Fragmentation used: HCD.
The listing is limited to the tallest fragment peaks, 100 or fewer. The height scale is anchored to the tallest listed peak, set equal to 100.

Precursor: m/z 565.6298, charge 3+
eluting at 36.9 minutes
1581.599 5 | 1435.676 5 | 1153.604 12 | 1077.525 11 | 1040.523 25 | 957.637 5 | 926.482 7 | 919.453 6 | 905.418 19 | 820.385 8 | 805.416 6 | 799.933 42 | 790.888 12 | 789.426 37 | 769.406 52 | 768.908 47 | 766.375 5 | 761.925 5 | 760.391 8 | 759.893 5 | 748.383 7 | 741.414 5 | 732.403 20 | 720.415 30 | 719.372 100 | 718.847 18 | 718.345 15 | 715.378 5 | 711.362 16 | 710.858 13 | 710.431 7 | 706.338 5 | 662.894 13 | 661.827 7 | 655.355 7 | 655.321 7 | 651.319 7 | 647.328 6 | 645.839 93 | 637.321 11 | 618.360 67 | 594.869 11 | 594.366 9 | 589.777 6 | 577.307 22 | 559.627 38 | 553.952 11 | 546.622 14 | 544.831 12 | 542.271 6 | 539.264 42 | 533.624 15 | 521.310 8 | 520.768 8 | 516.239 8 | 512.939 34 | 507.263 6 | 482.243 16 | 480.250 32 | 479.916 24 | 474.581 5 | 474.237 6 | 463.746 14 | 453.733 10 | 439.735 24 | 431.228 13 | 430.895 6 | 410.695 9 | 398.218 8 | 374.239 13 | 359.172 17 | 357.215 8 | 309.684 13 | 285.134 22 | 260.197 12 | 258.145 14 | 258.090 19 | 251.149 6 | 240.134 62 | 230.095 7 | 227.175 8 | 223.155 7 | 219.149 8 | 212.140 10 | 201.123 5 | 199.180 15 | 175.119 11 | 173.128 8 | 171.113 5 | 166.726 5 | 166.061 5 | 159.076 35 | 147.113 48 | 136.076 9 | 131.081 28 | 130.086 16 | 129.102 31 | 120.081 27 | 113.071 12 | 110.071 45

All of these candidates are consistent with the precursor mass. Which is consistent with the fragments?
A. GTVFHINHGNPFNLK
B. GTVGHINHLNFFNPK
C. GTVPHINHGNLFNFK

A = GTVFHINHGNPFNLK.

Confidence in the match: 99%
Peak annotations: 719.37 y12^2, 645.84 y11^2, 618.36 y5, 240.13 b3-18, 769.41 y13^2 M+1, 147.11 y1, 768.91 y13^2, 110.07 Imm-H, 539.26 b10^2, 559.63 prec-18^3, 789.43 y7, 159.08 b2, 512.94 y13^3, 480.25 y12^3 M+1, 129.10 y1-18, 131.08 a2, 120.08 Imm-F, 1040.52 y9, 479.92 y12^3, 577.31 y10^2, 285.13 int(FH), 732.40 y6, 718.85 b13^2 M+1, 359.17 int(NPF), 711.36 y12-17^2 M+1, 482.24 b9^2, 130.09 y1-17, 718.35 b13^2, 258.15 b3, 463.75 y8^2, 546.62 y14^3, 374.24 y3, 710.86 y12-17^2, 309.68 y5^2, 1153.60 y10, 260.20 y2, 637.32 y11-17^2, 1077.53 b10, 453.73 b8^2, 760.39 y13-17^2, 521.31 y4, 173.13 int(TV-28), 398.22 int(FHI), 357.22 y3-17, 520.77 y9^2, 926.48 y8, 223.16 int(HI-28), 655.36 b6, 251.15 int(HI), 542.27 b5, 1435.68 b13, 766.38 b14-17^2, 715.38 y6-17, 201.12 int(TV)